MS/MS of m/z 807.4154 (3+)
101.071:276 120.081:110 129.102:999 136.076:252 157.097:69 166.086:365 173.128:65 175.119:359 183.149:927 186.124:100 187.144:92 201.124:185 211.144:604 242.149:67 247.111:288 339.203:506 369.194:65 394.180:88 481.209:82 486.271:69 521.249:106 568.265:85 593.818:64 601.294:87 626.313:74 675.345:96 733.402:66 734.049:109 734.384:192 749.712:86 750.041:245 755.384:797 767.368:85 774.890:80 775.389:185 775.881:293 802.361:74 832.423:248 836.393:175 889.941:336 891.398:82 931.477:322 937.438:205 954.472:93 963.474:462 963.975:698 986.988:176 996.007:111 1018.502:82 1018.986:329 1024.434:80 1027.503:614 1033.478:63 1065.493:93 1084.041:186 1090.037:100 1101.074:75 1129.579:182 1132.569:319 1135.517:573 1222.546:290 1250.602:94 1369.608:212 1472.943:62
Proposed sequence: GVPLQFDINSVGKQTGM[Oxidation]TLNER
Confidence: almost certain
Mods: oxidation on M17 | Formula: C103H170N30O35S | Calculated mass: 2419.2166 Da | Mass error: +3.2 ppm | Bond coverage: 13 of 21 | Source protein: UAP56-interacting factor (FYTTD1, Q96QD9) | Neutral mass: 2419.224 Da | Residues whose order the peaks leave open: G1-V2, N9-S10, G12-K13, G16-E21
Peak labels:
101.071 276 immonium Q
120.081 110 immonium F
129.102 999 a2
136.076 252 ?
157.097 69 b2
166.086 365 ?
173.128 65 ?
175.119 359 y1
183.149 927 ?
186.124 100 ?
187.144 92 ?
201.124 185 ?
211.144 604 ?
242.149 67 ?
247.111 288 ?
339.203 506 PLQ internal
369.194 65 ?
394.180 88 ?
481.209 82 ?
486.271 69 PLQF internal
521.249 106 ?
568.265 85 ?
593.818 64 ?
601.294 87 PLQFD internal
626.313 74 ?
675.345 96 y12++
733.402 66 b14-H2O++
734.049 109 ?
734.384 192 ?
749.712 86 ?
750.041 245 ?
755.384 797 y20+++
767.368 85 y14-NH3++
774.890 80 ?
775.389 185 ?
775.881 293 y14++
802.361 74 ?
832.423 248 y15++
836.393 175 y7
889.941 336 y16++
891.398 82 ?
931.477 322 y17-CH4SO++
937.438 205 y8
954.472 93 y17-H2O++
963.474 462 y17++
963.975 698 y17++ isotope
986.988 176 ?
996.007 111 ?
1018.502 82 y18-H2O++
1018.986 329 y18-NH3++
1024.434 80 ?
1027.503 614 y18++
1033.478 63 ?
1065.493 93 y9
1084.041 186 y19++
1090.037 100 ?
1101.074 75 ?
1129.579 182 ?
1132.569 319 y20++
1135.517 573 ?
1222.546 290 ?
1250.602 94 y11
1369.608 212 ?
1472.943 62 ?
Probable second peptide in the scan: VM[Oxidation]FSPFGQIEEC[Carbamidomethyl]R (2+), giving b2 247.111, b3 394.180, b4 481.209, y7 891.398, y9 1135.517, y10 1222.546

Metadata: The biological material was derived from Homo sapiens. Sample details: strain: K562; material: nuclear fraction; extract: total protein; method: nanoLC-MS/MS Q Exactive Plus, data-dependent. enzyme=trypsin. Fragmentation mode: HCD.